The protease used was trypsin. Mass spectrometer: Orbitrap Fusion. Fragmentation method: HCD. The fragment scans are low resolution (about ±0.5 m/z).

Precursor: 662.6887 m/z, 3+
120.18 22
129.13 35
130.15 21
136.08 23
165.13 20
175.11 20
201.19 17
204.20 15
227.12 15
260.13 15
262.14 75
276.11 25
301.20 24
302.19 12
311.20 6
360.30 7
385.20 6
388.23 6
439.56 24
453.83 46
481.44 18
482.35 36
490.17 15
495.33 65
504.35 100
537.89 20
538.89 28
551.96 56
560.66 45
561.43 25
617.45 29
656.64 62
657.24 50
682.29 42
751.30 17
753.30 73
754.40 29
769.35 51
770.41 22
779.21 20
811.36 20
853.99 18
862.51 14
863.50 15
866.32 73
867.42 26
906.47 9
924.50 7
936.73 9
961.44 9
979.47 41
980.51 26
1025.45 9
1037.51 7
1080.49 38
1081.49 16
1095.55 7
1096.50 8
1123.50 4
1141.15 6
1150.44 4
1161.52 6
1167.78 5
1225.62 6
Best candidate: ARQAGIATHTLIASAFDSR
ID confidence: 90%
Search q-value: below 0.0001 | Neutral mass: 1985.044 Da | Order not shown by the fragments: A1-T8, S14-D17
Fragment assignments: b10++ at 504.35 | y2 at 262.14 | y7 at 753.30 | y8 at 866.32 | b10-H2O++ at 495.33 | precursor-H2O+++ at 656.64 | b11-H2O++ at 551.96 | b8 at 769.35 | b9++ at 453.83 | b11++ at 560.66 | y6 at 682.29 | y9 at 979.47 | y10 at 1080.49 | y7 13C at 754.40 | b12++ at 617.45 | y8 13C at 867.42 | y9 13C at 980.51 | immonium F at 120.18 | b8 13C at 770.41 | y1 at 175.11 | y9-H2O++ at 481.44 | b17-H2O++ at 853.99 | y10 13C at 1081.49 | y9++ at 490.17 | b9 or b18++ at 906.47 | y9-H2O at 961.44 | b8++ at 385.20